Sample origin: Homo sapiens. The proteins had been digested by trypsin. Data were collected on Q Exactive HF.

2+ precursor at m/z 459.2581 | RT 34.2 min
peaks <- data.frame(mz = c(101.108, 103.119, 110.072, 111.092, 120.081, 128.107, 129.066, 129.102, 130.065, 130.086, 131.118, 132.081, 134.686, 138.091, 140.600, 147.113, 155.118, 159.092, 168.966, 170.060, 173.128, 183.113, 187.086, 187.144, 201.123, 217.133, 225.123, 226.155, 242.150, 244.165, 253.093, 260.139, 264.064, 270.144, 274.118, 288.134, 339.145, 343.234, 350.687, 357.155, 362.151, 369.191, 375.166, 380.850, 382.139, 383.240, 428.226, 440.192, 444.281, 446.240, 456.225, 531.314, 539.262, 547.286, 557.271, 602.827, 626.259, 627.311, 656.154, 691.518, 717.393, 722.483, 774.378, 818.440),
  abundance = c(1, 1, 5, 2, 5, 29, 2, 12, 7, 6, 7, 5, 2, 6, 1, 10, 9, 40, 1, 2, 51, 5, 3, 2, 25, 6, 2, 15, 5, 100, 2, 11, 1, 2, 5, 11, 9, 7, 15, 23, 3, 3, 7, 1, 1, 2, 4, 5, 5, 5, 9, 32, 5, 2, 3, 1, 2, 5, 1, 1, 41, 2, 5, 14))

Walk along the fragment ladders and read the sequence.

A precursor at m/z 459.2581 with charge 2+ means a neutral mass of 916.502 Da.

Beginning at water plus a proton (19.018), read the y ions from the C-terminus:
y1 147.113: +128.095 = K
y2 244.165: +97.052 = P
y3 343.234: +99.069 = V
y4 444.281: +101.047 = T
y5 531.314: +87.033 = S
y6 717.393: +186.079 = W
y7 818.440: +101.047 = T
Delta (MH+ - last y): 99.07 = V

Spectrum assigned to VTWSTVPK (calc. 916.502 Da).

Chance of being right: 99%
Assignments: 147.11 (y1) | 244.17 (y2) | 343.23 (y3) | 444.28 (y4) | 531.31 (y5) | 717.39 (y6) | 818.44 (y7) | 201.12 (b2) | 129.10 (y1-H2O) | 130.09 (y1-NH3) | 226.16 (y2-H2O) | 350.69 (y6-NH3^2) | 183.11 (b2-H2O) | 369.19 (b3-H2O) | 456.23 (b4-H2O) | 557.27 (b5-H2O) | 173.13 (a2) | 260.14 (int. TW-CO) | 274.12 (int. WS) | 288.13 (int. TW) | 357.16 (int. TWS-H2O) | 375.17 (int. TWS) | 101.11 (imm. K) | 159.09 (imm. W)